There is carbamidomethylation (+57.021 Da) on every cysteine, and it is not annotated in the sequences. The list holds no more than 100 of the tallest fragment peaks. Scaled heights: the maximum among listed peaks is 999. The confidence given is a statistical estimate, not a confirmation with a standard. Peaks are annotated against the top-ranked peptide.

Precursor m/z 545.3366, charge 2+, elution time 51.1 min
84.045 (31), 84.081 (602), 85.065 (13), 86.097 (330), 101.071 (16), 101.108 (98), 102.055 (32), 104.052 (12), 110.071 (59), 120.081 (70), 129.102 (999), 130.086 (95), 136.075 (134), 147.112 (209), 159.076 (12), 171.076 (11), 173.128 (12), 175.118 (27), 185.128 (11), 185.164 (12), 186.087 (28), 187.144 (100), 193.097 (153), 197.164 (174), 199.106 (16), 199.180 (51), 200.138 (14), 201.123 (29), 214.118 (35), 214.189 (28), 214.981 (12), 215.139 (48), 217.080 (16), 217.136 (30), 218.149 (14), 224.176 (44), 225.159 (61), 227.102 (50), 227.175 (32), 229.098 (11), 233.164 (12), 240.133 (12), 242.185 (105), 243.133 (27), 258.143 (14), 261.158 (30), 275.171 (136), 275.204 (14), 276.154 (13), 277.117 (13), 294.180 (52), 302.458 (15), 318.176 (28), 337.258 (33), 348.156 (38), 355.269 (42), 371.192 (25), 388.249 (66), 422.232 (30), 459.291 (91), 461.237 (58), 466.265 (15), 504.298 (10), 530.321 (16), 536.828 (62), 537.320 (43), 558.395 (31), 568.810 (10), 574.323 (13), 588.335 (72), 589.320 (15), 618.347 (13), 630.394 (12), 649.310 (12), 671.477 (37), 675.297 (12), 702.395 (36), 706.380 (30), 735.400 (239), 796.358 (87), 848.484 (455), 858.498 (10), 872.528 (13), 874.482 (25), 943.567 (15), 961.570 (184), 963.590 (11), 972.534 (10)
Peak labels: 129.102 (y1-H2O); 84.081 (immonium K-NH3); 848.484 (y8); 86.097 (immonium L/I); 735.400 (y7); 147.112 (y1); 961.570 (y9); 275.171 (y3); 242.185 (b2); 101.108 (a1); 130.086 (y1-NH3); 459.291 (y5); 588.335 (y6); 120.081 (immonium F); 225.159 (b2-NH3); 461.237 (int(LFEA)); 199.180 (int(LL-CO)); 224.176 (b2-H2O); 355.269 (b3); 348.156 (int(FEA)); 337.258 (b3-H2O); 227.175 (int(LL)); 102.055 (immonium E); 84.045 (immonium E-H2O); 261.158 (int(LF)); 201.123 (y2-NH3); 214.189 (a2); 371.192 (int(EAIG)); 943.567 (b9); 258.143 (y3-NH3); 200.138 (y2-H2O); 218.149 (y2); 872.528 (b8); 277.117 (int(FE)); 233.164 (int(LF-CO)); 185.128 (int(AI))
Proposed peptide: KLLFEAIGAK (0.99)
Molecular formula: C52H88N12O13; Theoretical neutral mass: 1088.6594 Da; Share of listed intensity explained: 71%; Backbone bonds with an ion: 8 of 9; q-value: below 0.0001; Protein: Neurochondrin-like protein (103316962, A0A7M7M241); Neutral mass: 1088.659 Da; Residues whose order the peaks leave open: A6-I7

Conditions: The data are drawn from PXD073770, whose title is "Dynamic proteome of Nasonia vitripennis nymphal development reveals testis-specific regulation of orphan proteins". Sample species: Nasonia vitripennis. Protease for the digest: trypsin. MS/MS acquired on Q Exactive HF.